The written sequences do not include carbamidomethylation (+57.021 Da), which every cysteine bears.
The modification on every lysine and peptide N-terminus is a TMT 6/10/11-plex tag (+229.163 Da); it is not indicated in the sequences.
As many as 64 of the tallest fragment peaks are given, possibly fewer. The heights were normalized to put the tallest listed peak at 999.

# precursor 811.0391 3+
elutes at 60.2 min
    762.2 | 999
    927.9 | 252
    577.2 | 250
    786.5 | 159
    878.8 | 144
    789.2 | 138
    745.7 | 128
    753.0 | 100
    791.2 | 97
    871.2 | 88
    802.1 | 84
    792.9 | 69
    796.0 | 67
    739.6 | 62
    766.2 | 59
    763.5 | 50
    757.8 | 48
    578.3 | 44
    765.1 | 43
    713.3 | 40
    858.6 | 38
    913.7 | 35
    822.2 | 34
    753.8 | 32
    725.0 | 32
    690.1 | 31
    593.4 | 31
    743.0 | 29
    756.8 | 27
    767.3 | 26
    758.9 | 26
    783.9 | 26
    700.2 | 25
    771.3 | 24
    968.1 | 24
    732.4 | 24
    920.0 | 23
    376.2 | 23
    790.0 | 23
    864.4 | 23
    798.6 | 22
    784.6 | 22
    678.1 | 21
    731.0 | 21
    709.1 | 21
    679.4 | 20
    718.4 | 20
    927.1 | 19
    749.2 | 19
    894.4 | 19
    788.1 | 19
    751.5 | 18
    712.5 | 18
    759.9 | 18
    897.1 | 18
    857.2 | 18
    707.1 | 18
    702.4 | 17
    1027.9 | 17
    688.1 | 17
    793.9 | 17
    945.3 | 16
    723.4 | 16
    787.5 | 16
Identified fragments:
- 577.2: y_5
- 920.0: y_16^2+
- 593.4: b_3
- 757.8: b_12-H3PO4^2+
- 878.8: b_14-H3PO4^2+
- 927.9: b_14^2+ or b_15-H3PO4^2+
- 578.3: y_5 isotope
Matches:
  HPEPVPEEGS[Phospho]EDELPPQVH, probability 0.99
Formula: C100[13C]4H157N25[15N]O39P
Precursor mass error: +0.5 ppm
Intensity explained: 20%
Cleavages seen: 2 of 18
From protein: Autophagy-related protein 9A (Atg9a, Q68FE2)
Position in protein: 819-837
Measured neutral mass: 2430.095 Da
Order not shown by the fragments: H1-E3, P4-L14, P15-H19

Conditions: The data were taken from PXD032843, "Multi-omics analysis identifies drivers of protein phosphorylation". The biological material was derived from Mus musculus. Conditions of this sample: strain: Collaborative Cross strains (mixed in multiplex); material: liver; treatment: fasted 6 hours; extract: Fe-NTA phosphopeptide enrichment; multiplexed samples: male and female mice of 58 Collaborative Cross strains plus pooled reference. Proteins were subjected to digestion with trypsin. Peptides were fragmented with CID. Low-resolution MS/MS; allow 0.5 m/z on fragment masses.